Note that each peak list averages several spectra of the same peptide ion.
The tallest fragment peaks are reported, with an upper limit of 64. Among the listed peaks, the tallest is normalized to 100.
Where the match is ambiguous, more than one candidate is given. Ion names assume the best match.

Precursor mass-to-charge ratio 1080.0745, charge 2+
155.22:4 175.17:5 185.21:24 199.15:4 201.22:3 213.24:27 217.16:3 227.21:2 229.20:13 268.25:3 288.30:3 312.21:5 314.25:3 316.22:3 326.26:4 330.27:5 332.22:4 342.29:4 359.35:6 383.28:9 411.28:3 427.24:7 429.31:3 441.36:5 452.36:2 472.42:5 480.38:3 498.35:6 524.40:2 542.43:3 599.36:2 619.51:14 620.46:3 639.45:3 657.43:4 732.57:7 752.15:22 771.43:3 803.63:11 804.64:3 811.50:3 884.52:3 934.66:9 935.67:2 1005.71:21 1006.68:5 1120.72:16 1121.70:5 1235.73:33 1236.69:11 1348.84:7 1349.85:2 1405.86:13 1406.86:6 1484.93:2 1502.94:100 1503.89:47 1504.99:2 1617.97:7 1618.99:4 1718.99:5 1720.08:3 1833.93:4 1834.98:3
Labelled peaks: 175.17 y1 +R; 288.30 y2 +L; 359.35 y3 +A; 472.42 y4 +L; 619.51 y5 +F; 732.57 y6 +I; 803.63 y7 +A; 934.66 y8 +M; 1005.71 y9 +A; 1120.72 y10 +D; 1235.73 y11 +D; 1348.84 y12 +I; 1405.86 y13 +G; 1502.94 y14 +P; 752.15 y14(2+); 1617.97 y15 +D; 1718.99 y16 +T; 1833.93 y17 +D; 213.24 b2 +VI; 326.26 b3 +I; 441.36 b4 +D; 542.43 b5 +T; 657.43 b6 +D; 811.50 b8 +PG; 342.29 y3-NH3; 1484.93 y14-H2O; 524.40 b5-H2O; 639.45 b6-H2O; 185.21 a2; 620.46 y5+i; 804.64 y7+i; 935.67 y8+i; 1006.68 y9+i; 1121.70 y10+i; 1236.69 y11+i; 1349.85 y12+i; 1406.86 y13+i; 1503.89 y14+i; 1618.99 y15+i; 1720.08 y16+i; 1834.98 y17+i
Sequence: VIIDTDPGIDDAMAIFLALR
How sure: 99%
Competing matches: nothing close
Monoisotopic mass: 2158.1344 Da; Matched intensity: 83%

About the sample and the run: The sample was obtained from Zea mays. Ion dissociation was performed by HCD. Low-resolution MS/MS; allow 0.5 m/z on fragment masses.